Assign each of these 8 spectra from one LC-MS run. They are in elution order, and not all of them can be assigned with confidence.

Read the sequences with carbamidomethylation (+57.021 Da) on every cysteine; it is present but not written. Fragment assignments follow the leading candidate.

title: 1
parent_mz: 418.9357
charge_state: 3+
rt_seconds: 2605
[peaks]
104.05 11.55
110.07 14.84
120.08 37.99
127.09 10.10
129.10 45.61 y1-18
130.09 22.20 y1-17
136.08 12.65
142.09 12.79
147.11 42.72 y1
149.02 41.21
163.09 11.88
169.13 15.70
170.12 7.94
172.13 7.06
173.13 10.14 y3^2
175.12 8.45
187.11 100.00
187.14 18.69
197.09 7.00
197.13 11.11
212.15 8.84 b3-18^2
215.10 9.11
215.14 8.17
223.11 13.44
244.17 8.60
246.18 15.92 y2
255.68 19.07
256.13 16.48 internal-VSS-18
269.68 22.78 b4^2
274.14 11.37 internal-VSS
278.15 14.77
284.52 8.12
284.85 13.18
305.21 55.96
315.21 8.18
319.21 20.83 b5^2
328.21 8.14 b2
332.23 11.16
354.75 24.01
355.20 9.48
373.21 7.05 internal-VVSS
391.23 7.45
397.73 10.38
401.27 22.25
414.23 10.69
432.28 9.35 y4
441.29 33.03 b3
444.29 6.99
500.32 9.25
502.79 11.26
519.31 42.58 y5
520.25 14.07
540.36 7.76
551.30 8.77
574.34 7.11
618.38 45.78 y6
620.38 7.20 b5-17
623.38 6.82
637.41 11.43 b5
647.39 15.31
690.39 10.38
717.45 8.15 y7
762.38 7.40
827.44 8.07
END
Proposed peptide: [Carbamyl]-RKLPVVSSVVK
Posterior probability: 99%
Monoisotopic mass: 1253.7820 Da | Error: +2.6 ppm | Share of listed intensity explained: 36% | Source protein: Zinc finger CCCH domain-containing protein 14 (ZC3H14, Q6PJT7) | Location: 294-304 | Residues whose order the peaks leave open: R1-K2

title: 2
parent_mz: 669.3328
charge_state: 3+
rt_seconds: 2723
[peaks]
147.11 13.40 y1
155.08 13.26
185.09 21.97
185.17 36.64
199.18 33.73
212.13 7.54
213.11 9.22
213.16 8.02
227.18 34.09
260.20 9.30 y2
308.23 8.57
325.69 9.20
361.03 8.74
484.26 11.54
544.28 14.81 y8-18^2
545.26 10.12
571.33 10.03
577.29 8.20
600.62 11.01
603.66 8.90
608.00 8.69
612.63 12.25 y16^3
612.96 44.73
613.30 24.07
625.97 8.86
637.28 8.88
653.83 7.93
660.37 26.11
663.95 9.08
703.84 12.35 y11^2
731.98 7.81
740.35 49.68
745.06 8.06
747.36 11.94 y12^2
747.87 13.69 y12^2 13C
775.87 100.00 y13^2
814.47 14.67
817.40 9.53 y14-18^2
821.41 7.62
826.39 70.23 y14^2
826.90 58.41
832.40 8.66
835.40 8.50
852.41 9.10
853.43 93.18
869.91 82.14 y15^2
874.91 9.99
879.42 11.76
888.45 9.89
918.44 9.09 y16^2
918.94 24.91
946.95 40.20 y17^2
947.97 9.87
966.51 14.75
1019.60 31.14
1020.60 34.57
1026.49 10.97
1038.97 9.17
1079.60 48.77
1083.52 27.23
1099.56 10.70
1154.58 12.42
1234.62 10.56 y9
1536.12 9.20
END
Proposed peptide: LGPSTGSTAETQCRNWLK
Posterior probability: 99%
Monoisotopic mass: 2004.9687 Da | Error: +3.9 ppm | Share of listed intensity explained: 31% | Source protein: Zinc finger CCCH domain-containing protein 13 (ZC3H13, Q5T200) | Location: 30-47 | Residues whose order the peaks leave open: T8-A9, E10-W16

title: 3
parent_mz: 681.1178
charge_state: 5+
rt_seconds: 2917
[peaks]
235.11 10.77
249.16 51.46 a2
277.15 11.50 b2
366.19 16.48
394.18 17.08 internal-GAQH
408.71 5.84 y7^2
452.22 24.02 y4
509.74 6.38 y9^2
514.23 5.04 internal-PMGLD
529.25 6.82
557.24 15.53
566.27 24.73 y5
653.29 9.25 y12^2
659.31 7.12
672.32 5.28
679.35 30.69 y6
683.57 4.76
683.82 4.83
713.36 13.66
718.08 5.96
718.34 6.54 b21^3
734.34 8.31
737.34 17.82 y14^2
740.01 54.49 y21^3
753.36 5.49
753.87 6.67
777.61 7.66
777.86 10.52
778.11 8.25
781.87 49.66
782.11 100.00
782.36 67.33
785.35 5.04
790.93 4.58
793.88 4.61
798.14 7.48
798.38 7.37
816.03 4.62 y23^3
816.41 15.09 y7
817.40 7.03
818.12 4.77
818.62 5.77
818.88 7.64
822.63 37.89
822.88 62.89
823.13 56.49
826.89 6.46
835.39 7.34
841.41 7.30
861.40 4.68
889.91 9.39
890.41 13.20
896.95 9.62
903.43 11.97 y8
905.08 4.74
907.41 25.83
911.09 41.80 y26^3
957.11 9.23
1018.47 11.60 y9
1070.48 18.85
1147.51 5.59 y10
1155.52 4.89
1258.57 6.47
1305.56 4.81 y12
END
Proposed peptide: IYGAQHPMGLDVREDASSPAGTEDSHLNGYGR via the M+1 peak
Posterior probability: 80%
Other possibilities: IYGAQ[Deamidated]HPMGLDVREDASSPAGTEDSHLNGYGR (5%)
A deamidated peptide is hard to tell from a heavier isotope of the unmodified one.
Source protein: Zinc finger protein basonuclin-2 (BNC2, Q6ZN30) | Location: 920-951

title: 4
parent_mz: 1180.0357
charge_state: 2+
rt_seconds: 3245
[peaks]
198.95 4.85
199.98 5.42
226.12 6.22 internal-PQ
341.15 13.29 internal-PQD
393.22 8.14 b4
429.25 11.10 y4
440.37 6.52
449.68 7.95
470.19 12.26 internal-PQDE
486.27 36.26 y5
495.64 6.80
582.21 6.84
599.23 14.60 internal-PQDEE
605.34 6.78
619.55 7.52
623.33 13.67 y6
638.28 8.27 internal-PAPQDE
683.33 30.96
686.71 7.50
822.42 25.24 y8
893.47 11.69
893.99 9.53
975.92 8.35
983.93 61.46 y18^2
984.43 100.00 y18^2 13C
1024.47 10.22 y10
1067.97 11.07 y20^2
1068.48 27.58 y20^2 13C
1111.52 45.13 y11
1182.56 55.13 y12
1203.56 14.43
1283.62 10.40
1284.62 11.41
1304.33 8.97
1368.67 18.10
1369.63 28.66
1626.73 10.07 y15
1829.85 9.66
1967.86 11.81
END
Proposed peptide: [Gln->pyro-Glu]-QLPAPQDEEWASSDAQHGPQGK
Posterior probability: 90%
Monoisotopic mass: 2358.0513 Da | Error: +2.4 ppm | Share of listed intensity explained: 67% | Source protein: Protein AHNAK2 (AHNAK2, Q8IVF2) | Location: 193-214 | Residues whose order the peaks leave open: Q1-L2, P3-A4, P5-D7, E8-W10, S13-D14, A15-Q16, P19-K22

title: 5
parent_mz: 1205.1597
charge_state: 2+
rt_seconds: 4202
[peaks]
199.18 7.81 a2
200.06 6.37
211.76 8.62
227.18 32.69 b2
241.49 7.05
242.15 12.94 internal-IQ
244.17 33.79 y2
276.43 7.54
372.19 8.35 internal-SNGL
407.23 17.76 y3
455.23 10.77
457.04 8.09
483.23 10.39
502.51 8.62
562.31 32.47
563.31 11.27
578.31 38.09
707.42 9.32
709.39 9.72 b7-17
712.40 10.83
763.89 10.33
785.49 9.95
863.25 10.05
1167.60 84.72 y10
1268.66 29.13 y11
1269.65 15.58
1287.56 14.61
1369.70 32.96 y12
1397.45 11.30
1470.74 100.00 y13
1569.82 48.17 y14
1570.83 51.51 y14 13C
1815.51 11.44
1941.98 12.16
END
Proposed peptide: LIIQSNGLVTTTPTSSQFLYPK via the M+1 peak
Posterior probability: 80%
Other possibilities: LIIQSN[Deamidated]GLVTTTPTSSQFLYPK (10%)
Source protein: Transcription factor JunD (JUND, P17535) | Location: 106-127

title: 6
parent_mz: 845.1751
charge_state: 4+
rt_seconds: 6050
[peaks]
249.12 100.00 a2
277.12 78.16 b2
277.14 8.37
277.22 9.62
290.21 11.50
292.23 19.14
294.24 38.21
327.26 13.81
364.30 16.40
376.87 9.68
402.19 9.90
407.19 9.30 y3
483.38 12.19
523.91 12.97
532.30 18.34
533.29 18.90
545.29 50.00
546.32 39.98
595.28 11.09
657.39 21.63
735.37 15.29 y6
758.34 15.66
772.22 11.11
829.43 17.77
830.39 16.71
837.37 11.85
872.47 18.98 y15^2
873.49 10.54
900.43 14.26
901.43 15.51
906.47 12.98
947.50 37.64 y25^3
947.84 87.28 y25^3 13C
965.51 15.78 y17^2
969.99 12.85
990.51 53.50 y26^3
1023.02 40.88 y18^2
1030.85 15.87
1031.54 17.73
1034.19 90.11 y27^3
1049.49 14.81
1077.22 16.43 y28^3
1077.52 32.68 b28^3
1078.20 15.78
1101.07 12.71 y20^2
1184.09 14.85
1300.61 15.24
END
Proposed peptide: FEMEQNLRQGVDADINGLRQVLDNLTMEK via the M+1 peak
Posterior probability: 90%
Monoisotopic mass: 3375.6551 Da | Share of listed intensity explained: 52% | Source protein: Keratin, type I cytoskeletal 9 (KRT9, P35527) | Location: 243-271 | Residues whose order the peaks leave open: Q5-Q9, G10-V11, A13-D14, I15-D23, N24-T26, M27-E28

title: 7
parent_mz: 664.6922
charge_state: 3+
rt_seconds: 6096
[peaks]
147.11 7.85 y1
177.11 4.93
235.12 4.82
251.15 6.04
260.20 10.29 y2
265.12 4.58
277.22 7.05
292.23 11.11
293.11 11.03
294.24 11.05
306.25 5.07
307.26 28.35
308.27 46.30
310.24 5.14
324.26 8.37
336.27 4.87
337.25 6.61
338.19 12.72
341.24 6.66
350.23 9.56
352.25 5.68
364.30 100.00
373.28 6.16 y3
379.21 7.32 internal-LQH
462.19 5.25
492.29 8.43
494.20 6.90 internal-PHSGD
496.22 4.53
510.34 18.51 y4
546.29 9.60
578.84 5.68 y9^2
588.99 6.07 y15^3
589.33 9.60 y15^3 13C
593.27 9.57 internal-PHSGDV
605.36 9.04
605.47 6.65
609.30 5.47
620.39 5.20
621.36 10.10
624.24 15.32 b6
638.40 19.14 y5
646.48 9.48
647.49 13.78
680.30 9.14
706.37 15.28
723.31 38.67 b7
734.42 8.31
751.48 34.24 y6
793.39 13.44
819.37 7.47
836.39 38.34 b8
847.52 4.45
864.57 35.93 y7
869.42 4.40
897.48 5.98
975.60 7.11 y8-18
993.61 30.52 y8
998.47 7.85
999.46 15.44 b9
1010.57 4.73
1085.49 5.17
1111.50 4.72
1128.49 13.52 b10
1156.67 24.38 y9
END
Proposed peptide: [Carbamyl]-SPHSGDVLYELLQHILK
Posterior probability: 99%
Monoisotopic mass: 1991.0476 Da | Error: +3.6 ppm | Share of listed intensity explained: 43% | Source protein: Transcription factor ETV6 (ETV6, P41212) | Location: 106-122 | Residues whose order the peaks leave open: S1-P2, H3-D6

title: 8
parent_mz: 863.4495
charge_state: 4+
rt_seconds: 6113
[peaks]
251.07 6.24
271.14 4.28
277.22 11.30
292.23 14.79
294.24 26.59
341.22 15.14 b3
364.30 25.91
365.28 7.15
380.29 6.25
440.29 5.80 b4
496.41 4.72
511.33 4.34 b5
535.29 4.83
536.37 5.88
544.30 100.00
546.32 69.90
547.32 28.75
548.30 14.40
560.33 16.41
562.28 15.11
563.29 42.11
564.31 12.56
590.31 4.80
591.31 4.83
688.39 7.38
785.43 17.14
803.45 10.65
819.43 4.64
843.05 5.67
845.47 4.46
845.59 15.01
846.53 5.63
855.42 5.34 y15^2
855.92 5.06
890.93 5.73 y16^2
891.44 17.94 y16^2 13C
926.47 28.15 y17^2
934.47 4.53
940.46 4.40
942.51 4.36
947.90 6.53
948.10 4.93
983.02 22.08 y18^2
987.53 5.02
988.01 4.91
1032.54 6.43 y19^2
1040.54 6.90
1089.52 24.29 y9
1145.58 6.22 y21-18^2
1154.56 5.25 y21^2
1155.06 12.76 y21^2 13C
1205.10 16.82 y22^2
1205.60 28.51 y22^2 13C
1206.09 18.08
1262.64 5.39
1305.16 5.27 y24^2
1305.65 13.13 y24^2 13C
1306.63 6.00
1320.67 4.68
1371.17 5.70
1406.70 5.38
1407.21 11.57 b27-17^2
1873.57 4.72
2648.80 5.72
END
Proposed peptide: IVQVAQAMSLTEDVLAAALADHLPEDKWSAEK via the M+1 peak
Posterior probability: 90%
Monoisotopic mass: 3448.7548 Da | Share of listed intensity explained: 28% | Source protein: GPI-anchor transamidase component PIGS (PIGS, Q96S52) | Location: 186-217 | Residues whose order the peaks leave open: I1-Q3, Q6-M8, S9-L10, E12-D13, A18-L23, P24-K32

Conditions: The sample was prepared from Homo sapiens. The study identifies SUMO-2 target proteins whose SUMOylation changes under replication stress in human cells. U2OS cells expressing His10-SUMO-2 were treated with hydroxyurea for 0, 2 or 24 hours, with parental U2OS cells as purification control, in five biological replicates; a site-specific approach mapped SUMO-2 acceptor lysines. Recorded for this sample: strain: U2OS; treatment: untreated; time: 0 h; extract: His10-SUMO-2 conjugate purification (denaturing). The proteins had been digested by trypsin. Fragmentation | HCD.